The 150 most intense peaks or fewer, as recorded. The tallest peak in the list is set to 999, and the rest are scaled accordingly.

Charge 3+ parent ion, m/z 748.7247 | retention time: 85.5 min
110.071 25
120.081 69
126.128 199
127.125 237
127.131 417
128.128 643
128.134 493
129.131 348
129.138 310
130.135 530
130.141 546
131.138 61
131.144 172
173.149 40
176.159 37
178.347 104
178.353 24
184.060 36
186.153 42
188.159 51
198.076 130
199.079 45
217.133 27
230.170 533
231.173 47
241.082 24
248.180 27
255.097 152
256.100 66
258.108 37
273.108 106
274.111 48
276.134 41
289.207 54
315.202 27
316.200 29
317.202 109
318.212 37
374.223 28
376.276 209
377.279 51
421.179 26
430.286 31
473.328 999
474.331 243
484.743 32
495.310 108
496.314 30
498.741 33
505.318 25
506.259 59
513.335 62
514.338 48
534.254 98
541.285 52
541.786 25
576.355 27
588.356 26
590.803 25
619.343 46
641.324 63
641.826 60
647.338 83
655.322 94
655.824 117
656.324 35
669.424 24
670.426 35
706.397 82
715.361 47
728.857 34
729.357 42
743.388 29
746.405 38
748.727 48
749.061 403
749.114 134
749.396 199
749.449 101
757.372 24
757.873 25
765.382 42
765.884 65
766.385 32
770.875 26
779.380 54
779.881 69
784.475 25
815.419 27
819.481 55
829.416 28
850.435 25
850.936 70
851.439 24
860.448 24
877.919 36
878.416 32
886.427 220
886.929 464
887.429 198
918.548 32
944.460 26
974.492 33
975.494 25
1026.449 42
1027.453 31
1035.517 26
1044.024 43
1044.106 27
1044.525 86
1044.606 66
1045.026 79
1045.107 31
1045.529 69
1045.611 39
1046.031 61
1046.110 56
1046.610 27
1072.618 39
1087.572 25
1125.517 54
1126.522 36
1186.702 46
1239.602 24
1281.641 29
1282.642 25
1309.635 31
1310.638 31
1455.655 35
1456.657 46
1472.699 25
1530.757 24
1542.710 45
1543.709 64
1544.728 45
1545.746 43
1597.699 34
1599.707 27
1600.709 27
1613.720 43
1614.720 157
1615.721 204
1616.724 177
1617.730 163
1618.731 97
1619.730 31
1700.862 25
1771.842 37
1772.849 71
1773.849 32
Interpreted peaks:
y1: 376.28
y2: 473.33
y3: 588.36
b1: 317.20
b2: 374.22
b3: 534.25
b4: 647.34
b5: 746.41
b6: 860.45
b7: 974.49
b8: 1087.57
b10: 1309.64
b14: 1771.84
a1: 289.21
a3: 506.26
a4: 619.34
a10: 1281.64
precursor+++: 748.73
imm. F: 120.08
tag ion: 230.17
reporter ion: 126.13
reporter ion: 127.13
reporter ion: 127.13
reporter ion: 128.13
reporter ion: 128.13
reporter ion: 129.13
reporter ion: 129.14
reporter ion: 130.14
reporter ion: 130.14
reporter ion: 131.14
reporter ion: 131.14
tag ion iso1: 231.17
y1 iso1: 377.28
y2 iso1: 474.33
b7 iso1: 975.49
a10 iso1: 1282.64
b10 iso1: 1310.64
b14 iso1: 1772.85
b14 iso2: 1773.85
Matches:
- [+229.1629]-SGC[+57.0215]IVNNLAEFTVDPK[+229.1629] with a sodium ion in place of a proton (+21.982 Da) (unlocalised) (prob. 0.90)
Source protein: Filamin-B (FLNB, O75369)
Observed mass: 2243.152 Da

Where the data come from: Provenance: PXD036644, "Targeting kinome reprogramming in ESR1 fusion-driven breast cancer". The study's record names Homo sapiens and Mus musculus. Experimental condition: material: patient-derived xenograft tumor; clinical group: ER-positive breast cancer; fraction: 05. Protein digestion was performed with trypsin. MS/MS on LTQ Orbitrap, fragmentation by HCD.